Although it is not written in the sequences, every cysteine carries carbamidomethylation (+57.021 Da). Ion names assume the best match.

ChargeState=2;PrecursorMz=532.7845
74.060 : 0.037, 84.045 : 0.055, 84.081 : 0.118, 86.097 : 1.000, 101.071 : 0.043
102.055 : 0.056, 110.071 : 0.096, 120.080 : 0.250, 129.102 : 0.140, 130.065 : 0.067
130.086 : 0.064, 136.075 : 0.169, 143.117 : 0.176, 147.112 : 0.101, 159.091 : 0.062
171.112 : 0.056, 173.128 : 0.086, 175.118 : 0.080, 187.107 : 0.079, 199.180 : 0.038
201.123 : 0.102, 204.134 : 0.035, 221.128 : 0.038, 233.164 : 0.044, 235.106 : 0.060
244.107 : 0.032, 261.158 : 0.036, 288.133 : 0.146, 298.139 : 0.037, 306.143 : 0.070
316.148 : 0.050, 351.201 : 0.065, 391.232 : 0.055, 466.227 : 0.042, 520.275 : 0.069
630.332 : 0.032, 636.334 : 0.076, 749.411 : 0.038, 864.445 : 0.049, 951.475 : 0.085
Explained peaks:
- Imm-K-NH3, 84.08
- Imm-L/I, 86.10
- Imm-F, 120.08
- y1-H2O, 129.10
- y1-NH3, 130.09
- int LG-CO, 143.12
- y1, 147.11
- int LG, 171.11
- a2, 173.13
- y2-NH3, 187.11
- b2, 201.12
- y2, 204.13
- b3-H2O, 298.14
- b3, 316.15
- y3, 351.20
- y4, 466.23
- y6, 636.33
- y7, 749.41
- y8, 864.45
- y9, 951.48
Top hit: ISDLGIDFGK - 99%
Modifications: none
Theoretical neutral mass: 1063.5550 Da
Cleavages seen: 8 of 9
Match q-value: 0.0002
Neutral mass: 1063.554 Da
Order taken from the database: G5-I6

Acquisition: Protease for the digest: trypsin. MS2 spectra: HCD, acquired on Q Exactive HF-X.